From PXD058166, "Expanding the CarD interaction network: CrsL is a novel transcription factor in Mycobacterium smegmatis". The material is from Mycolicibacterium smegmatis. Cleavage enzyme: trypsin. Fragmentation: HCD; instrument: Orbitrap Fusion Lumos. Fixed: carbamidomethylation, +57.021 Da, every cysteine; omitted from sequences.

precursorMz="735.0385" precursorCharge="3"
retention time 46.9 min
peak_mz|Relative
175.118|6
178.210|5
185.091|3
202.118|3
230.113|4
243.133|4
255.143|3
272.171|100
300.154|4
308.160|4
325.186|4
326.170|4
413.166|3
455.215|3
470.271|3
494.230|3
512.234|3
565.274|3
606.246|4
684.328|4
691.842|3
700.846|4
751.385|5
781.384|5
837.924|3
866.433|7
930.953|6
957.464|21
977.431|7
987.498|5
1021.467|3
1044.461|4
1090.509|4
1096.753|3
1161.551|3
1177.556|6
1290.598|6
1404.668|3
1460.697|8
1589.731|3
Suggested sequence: QTLEGLEAIAGVAHEPEADPR, probability 0.99
Molecular formula: C94H151N27O34 | Theoretical neutral mass: 2202.0917 Da | Bonds covered: 10 of 20 | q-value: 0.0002 | From protein: KANL3/Tex30 alpha/beta hydrolase-like domain-containing protein (MSMEI_0805, I7F6R1) | Species: Mycolicibacterium smegmatis | Precursor neutral mass: 2202.094 Da | Order taken from the database: Q1-T2, E7-A10, G11-V12, A13-E15, P16-D19
Explained peaks: 175.118 y1, 272.171 y2, 684.328 y6, 1021.467 y9, 1177.556 y11, 781.384 y15++, 837.924 y16++, 866.433 y17++, 930.953 y18++, 987.498 y19++, 230.113 b2, 255.143 y2-NH3, 325.186 b3-H2O, 326.170 b3-NH3, 455.215 b4-NH3, 512.234 b5-NH3, 751.385 b15-H2O++, 957.464 b19-H2O++, 202.118 a2, 243.133 internal-LE, 300.154 internal-LEG, 413.166 internal-PEAD